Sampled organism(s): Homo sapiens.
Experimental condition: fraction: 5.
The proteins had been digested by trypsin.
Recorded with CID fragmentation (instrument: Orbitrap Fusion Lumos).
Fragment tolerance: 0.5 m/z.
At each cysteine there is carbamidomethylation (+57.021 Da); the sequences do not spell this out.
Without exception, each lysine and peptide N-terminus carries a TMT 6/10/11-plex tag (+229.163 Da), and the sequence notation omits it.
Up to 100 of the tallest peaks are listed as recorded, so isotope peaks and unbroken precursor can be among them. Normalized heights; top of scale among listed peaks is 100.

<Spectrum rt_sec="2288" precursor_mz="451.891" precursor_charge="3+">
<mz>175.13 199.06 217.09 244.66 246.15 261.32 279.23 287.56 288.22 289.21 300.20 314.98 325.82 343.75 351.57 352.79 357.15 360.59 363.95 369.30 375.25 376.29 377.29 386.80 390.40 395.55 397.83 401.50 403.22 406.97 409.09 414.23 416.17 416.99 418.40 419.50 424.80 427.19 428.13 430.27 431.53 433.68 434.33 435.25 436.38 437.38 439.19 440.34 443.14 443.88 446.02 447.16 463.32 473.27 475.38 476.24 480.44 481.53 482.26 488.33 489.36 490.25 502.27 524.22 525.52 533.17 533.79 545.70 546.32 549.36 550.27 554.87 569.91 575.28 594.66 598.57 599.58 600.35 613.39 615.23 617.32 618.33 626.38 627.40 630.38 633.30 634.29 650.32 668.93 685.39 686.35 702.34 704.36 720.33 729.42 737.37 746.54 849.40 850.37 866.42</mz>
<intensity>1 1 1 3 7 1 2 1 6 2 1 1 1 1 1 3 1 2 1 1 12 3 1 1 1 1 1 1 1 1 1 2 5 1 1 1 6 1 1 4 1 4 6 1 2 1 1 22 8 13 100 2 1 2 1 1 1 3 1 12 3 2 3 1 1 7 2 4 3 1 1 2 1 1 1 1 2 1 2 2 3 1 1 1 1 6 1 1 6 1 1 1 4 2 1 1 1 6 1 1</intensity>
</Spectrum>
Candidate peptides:
1. FGAAGADASDSR (0.95)
Modified residues: only the fixed ones
Molecular formula: C53[13C]4H89N16[15N]O21
Backbone bonds with an ion: 3 of 11
Protein match: Transcription factor GATA-6 (GATA6, Q92908)
Residues: 14-25
Protein's organism: Homo sapiens
Precursor neutral mass: 1352.651 Da
Residues whose order the peaks leave open: F1-G2, A4-A6, D7-R12
Peak labels:
- b2, 434.33
- b2+i, 435.25
- b3-NH3, 488.33
- b6, 704.36
- y9, 849.40
- y9+i, 850.37